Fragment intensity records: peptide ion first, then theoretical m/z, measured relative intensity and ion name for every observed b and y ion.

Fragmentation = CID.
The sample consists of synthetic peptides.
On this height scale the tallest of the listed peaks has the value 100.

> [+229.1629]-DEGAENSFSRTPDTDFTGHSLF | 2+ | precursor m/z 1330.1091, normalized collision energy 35
    474.240 / 10 <b2+>
    503.261 / 5 <y4+>
    531.261 / 5 <b3+>
    560.283 / 3 <y5+>
    602.298 / 5 <b4+>
    661.330 / 4 <y6+>
    712.336 / 1 <b11++>
    731.341 / 19 <b5+>
    747.355 / 2 <y13++>
    760.863 / 1 <b12++>
    790.871 / 3 <y14++>
    808.399 / 26 <y7+>
    818.376 / 18 <b13++>
    845.384 / 11 <b6+>
    868.900 / 1 <b14++>
    907.921 / 1 <y16++>
    923.426 / 5 <y8+>
    926.413 / 39 <b15++>
    932.416 / 9 <b7+>
    964.942 / 2 <y17++>
    999.948 / 2 <b16++>
    1024.473 / 37 <y9+>
    1029.464 / 1 <y18++>
    1050.471 / 8 <b17++>
    1064.982 / 2 <y19++>
    1079.484 / 31 <b8+>
    1093.493 / 8 <y20++>
    1139.500 / 9 <y10+>
    1147.512 / 43 <b19++>
    1158.014 / 20 <y21++>
    1166.516 / 11 <b9+>
    1191.028 / 45 <b20++>
    1236.553 / 22 <y11+>
    1247.570 / 38 <b21++>
    1337.601 / 2 <y12+>
    1423.665 / 13 <b11+>
    1493.702 / 5 <y13+>
    1520.718 / 2 <b12+>
    1580.734 / 8 <y14+>
    1635.745 / 100 <b13+>
    1727.802 / 5 <y15+>
    1736.792 / 4 <b14+>
    1814.834 / 7 <y16+>
    1851.819 / 74 <b15+>
    1928.877 / 13 <y17+>
    1998.888 / 4 <b16+>

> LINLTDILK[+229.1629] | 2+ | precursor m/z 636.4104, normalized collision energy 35
    227.175 / 1 <b2+>
    341.218 / 10 <b3+>
    359.239 / 2 <y4++>
    376.276 / 100 <y1+>
    454.302 / 13 <b4+>
    489.360 / 78 <y2+>
    523.326 / 12 <y7++>
    555.350 / 12 <b5+>
    579.868 / 7 <y8++>
    602.444 / 17 <y3+>
    670.377 / 23 <b6+>
    717.471 / 20 <y4+>
    783.461 / 39 <b7+>
    818.518 / 26 <y5+>
    896.545 / 43 <b8+>
    931.603 / 5 <y6+>
    1045.646 / 7 <y7+>

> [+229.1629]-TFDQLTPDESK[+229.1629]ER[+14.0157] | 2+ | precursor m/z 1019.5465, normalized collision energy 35
    331.218 / 4 <b1+>
    478.286 / 7 <b2+>
    503.772 / 2 <y6++>
    552.298 / 2 <y7++>
    593.313 / 100 <b3+>
    602.822 / 2 <y8++>
    659.364 / 2 <y9++>
    675.435 / 2 <y3+>
    721.372 / 28 <b4+>
    723.393 / 21 <y10++>
    762.467 / 25 <y4+>
    780.907 / 3 <y11++>
    834.456 / 29 <b5+>
    854.441 / 5 <y12++>
    860.962 / 2 <b11++>
    891.510 / 85 <y5+>
    925.483 / 9 <b12++>
    935.504 / 48 <b6+>
    1006.537 / 3 <y6+>
    1103.589 / 63 <y7+>
    1147.583 / 50 <b8+>
    1204.637 / 29 <y8+>
    1276.626 / 13 <b9+>
    1317.721 / 9 <y9+>
    1363.658 / 1 <b10+>
    1445.780 / 27 <y10+>
    1560.807 / 4 <y11+>
    1707.875 / 5 <y12+>
    1849.958 / 8 <b12+>

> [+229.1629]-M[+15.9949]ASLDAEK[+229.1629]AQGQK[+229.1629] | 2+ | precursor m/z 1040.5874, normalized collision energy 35
    376.276 / 14 <y1+>
    377.206 / 6 <b1+>
    535.275 / 6 <b3+>
    559.358 / 8 <y6++>
    561.356 / 19 <y3+>
    648.359 / 6 <b4+>
    659.398 / 67 <y8++>
    689.414 / 11 <y4+>
    716.912 / 19 <y9++>
    760.451 / 31 <y5+>
    763.386 / 64 <b5+>
    773.454 / 6 <y10++>
    816.970 / 11 <y11++>
    834.423 / 6 <b6+>
    852.488 / 31 <y12++>
    852.953 / 8 <b12++>
    963.465 / 50 <b7+>
    1117.709 / 36 <y6+>
    1246.752 / 11 <y7+>
    1317.789 / 100 <y8+>
    1320.723 / 8 <b8+>
    1391.760 / 6 <b9+>
    1432.816 / 8 <y9+>
    1519.819 / 11 <b10+>
    1545.900 / 3 <y10+>
    1632.932 / 6 <y11+>
    1703.969 / 8 <y12+>
    1704.899 / 8 <b12+>

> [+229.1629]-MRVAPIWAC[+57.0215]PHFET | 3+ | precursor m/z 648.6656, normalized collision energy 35
    249.108 / 4 <y2+>
    449.281 / 6 <b6++>
    517.312 / 100 <b2+>
    533.235 / 2 <y4+>
    542.320 / 9 <b7++>
    577.839 / 13 <b8++>
    616.380 / 4 <b3+>
    630.288 / 6 <y5+>
    657.854 / 53 <b9++>
    706.381 / 2 <b10++>
    774.910 / 53 <b11++>
    848.444 / 4 <b12++>
    897.554 / 2 <b6+>

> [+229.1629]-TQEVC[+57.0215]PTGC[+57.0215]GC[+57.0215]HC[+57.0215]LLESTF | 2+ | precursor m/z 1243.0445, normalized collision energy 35
    459.276 / 4 <b2+>
    588.319 / 13 <b3+>
    687.387 / 18 <b4+>
    808.844 / 7 <b12++>
    819.839 / 1 <y14++>
    847.418 / 28 <b5+>
    888.860 / 33 <b13++>
    899.854 / 15 <y15++>
    945.402 / 45 <b14++>
    1001.944 / 66 <b15++>
    1006.466 / 5 <y8+>
    1045.519 / 12 <b7+>
    1066.465 / 100 <b16++>
    1102.540 / 9 <b8+>
    1109.981 / 27 <b17++>
    1160.505 / 15 <b18++>
    1166.497 / 2 <y9+>
    1223.518 / 2 <y10+>
    1262.571 / 7 <b9+>
    1319.592 / 5 <b10+>
    1383.549 / 2 <y11+>
    1440.570 / 8 <y12+>
    1479.623 / 12 <b11+>
    1541.618 / 1 <y13+>
    1616.682 / 13 <b12+>
    1638.671 / 19 <y14+>
    1798.702 / 7 <y15+>
    1889.796 / 2 <b14+>
    1897.770 / 1 <y16+>

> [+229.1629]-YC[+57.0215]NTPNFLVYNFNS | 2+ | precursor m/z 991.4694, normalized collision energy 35
    367.161 / 3 <y3+>
    393.234 / 3 <b1+>
    481.204 / 8 <y4+>
    644.267 / 40 <y5+>
    667.307 / 5 <b3+>
    743.336 / 13 <y6+>
    768.355 / 32 <b4+>
    856.420 / 56 <y7+>
    979.451 / 6 <b6+>
    1126.519 / 16 <b7+>
    1214.584 / 16 <y10+>
    1239.603 / 33 <b8+>
    1315.632 / 3 <y11+>
    1338.671 / 100 <b9+>
    1501.735 / 25 <b10+>
    1589.705 / 2 <y13+>
    1615.778 / 10 <b11+>

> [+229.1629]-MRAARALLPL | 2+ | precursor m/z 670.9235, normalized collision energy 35
    229.155 / 26 <y2+>
    342.239 / 3 <y3+>
    361.211 / 3 <b1+>
    408.247 / 9 <b5++>
    412.771 / 2 <y8++>
    443.766 / 13 <b6++>
    455.323 / 1 <y4+>
    490.822 / 7 <y9++>
    500.308 / 23 <b7++>
    517.312 / 7 <b2+>
    526.360 / 3 <y5+>
    556.850 / 100 <b8++>
    588.349 / 3 <b3+>
    605.376 / 47 <b9++>
    659.386 / 2 <b4+>
    682.461 / 2 <y6+>
    753.498 / 5 <y7+>
    815.487 / 3 <b5+>
    824.535 / 19 <y8+>
    886.524 / 1 <b6+>
    980.636 / 2 <y9+>
    999.608 / 3 <b7+>
    1112.692 / 6 <b8+>

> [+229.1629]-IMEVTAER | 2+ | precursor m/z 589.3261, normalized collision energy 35
    175.119 / 21 <y1+>
    288.161 / 2 <y5++>
    304.162 / 6 <y2+>
    343.254 / 38 <b1+>
    375.199 / 5 <y3+>
    418.203 / 3 <y7++>
    474.295 / 22 <b2+>
    476.246 / 12 <y4+>
    575.315 / 64 <y5+>
    603.337 / 57 <b3+>
    702.406 / 36 <b4+>
    704.357 / 19 <y6+>
    803.453 / 45 <b5+>
    835.398 / 89 <y7+>
    874.491 / 36 <b6+>
    1003.533 / 100 <b7+>

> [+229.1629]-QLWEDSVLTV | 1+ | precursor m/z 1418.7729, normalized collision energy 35
    471.313 / 6 <b2+>
    657.392 / 8 <b3+>
    786.435 / 15 <b4+>
    901.462 / 66 <b5+>
    988.494 / 36 <b6+>
    1087.562 / 78 <b7+>
    1200.646 / 100 <b8+>
    1301.694 / 45 <b9+>

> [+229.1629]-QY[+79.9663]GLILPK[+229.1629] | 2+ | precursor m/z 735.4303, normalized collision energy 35
    358.229 / 5 <b1+>
    376.276 / 18 <y1+>
    473.328 / 100 <y2+>
    586.413 / 38 <y3+>
    601.258 / 5 <b2+>
    658.280 / 8 <b3+>
    699.497 / 12 <y4+>
    771.364 / 17 <b4+>
    812.581 / 2 <y5+>
    869.602 / 7 <y6+>
    884.448 / 51 <b5+>
    997.532 / 82 <b6+>
    1094.585 / 3 <b7+>
    1112.632 / 7 <y7+>

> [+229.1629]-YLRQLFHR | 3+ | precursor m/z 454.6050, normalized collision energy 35
    175.119 / 31 <y1+>
    230.127 / 8 <y3++>
    312.178 / 6 <y2+>
    331.713 / 31 <b3++>
    393.234 / 8 <b1+>
    395.742 / 8 <b4++>
    428.749 / 6 <y6++>
    459.246 / 8 <y3+>
    485.291 / 3 <y7++>
    506.318 / 11 <b2+>
    525.819 / 28 <b6++>
    572.330 / 17 <y4+>
    594.348 / 100 <b7++>
    700.389 / 11 <y5+>
    1050.630 / 8 <b6+>

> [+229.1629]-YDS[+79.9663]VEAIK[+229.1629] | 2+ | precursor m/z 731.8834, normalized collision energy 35
    345.223 / 2 <y4++>
    376.276 / 75 <y1+>
    393.234 / 8 <b1+>
    478.257 / 1 <y6++>
    489.360 / 31 <y2+>
    508.260 / 100 <b2+>
    560.397 / 54 <y3+>
    675.259 / 14 <b3+>
    689.440 / 71 <y4+>
    788.508 / 69 <y5+>
    903.370 / 27 <b5+>
    955.506 / 44 <y6+>
    974.407 / 21 <b6+>
    1070.533 / 5 <y7+>
    1087.491 / 39 <b7+>